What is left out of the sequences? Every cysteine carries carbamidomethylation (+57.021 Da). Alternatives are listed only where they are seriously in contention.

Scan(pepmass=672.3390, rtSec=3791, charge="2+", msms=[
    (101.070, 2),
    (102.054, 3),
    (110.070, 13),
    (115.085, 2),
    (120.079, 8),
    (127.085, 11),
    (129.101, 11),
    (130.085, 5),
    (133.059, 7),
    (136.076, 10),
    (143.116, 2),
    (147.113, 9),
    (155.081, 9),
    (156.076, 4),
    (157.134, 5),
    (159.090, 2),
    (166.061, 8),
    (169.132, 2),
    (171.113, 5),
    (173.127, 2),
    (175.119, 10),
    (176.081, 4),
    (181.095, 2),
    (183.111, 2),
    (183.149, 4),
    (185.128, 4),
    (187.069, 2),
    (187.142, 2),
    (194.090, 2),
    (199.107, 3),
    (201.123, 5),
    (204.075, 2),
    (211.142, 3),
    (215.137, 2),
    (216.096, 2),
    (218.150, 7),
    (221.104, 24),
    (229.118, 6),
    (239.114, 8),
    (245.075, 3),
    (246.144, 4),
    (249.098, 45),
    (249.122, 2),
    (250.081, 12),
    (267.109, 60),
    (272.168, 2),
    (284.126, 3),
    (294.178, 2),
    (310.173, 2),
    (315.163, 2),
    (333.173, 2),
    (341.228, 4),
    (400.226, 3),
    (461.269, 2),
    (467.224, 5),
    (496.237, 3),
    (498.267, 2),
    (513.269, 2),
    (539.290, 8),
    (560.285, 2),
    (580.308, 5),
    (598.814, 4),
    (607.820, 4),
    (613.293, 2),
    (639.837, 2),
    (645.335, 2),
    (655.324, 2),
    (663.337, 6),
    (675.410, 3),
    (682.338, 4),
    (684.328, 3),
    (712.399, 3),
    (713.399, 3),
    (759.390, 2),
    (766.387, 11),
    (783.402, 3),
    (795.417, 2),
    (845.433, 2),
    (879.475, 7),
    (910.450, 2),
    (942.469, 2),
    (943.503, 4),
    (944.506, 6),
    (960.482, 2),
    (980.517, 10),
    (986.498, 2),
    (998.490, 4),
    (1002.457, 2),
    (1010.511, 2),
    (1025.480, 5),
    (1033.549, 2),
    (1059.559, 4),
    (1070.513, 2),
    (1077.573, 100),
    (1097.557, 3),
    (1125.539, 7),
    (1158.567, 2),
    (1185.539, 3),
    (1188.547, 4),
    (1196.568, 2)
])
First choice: EHPTLWIYER
Match confidence: secure
Elemental formula: C63H90N16O17
Calculated monoisotopic mass: 1342.6670 Da
Explained intensity: 54%
Backbone bonds with an ion: 8 of 9
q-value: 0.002
Precursor neutral mass: 1342.663 Da
Residues whose order the peaks leave open: Y8-E9
Ions assigned: 102.054 [a1]; 110.070 [imm H]; 136.076 [imm Y]; 159.090 [imm W]; 171.113 [internal PT-CO]; 175.119 [y1]; 181.095 [internal PT-H2O]; 187.142 [internal TL-CO]; 199.107 [internal PT]; 215.137 [internal TL]; 239.114 [a2]; 249.098 [b2-H2O]; 267.109 [b2]; 467.224 [y3]; 498.267 [internal PTLW]; 539.290 [y8²⁺]; 560.285 [b5-H2O]; 580.308 [y4]; 598.814 [y9-H2O²⁺]; 607.820 [y9²⁺]; 663.337 [prec-H2O²⁺]; 766.387 [y5]; 879.475 [y6]; 980.517 [y7]; 1059.559 [y8-H2O]; 1077.573 [y8]

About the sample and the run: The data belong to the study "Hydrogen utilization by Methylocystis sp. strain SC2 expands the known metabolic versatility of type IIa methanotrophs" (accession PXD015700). The sample was prepared from Methylocystis hydrogenophila. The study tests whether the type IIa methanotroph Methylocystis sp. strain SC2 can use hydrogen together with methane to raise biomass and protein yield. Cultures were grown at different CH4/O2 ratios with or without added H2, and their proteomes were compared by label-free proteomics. Sample conditions: strain: SC2; material: cells. Proteins were cut into peptides with trypsin. The instrument used was Q Exactive.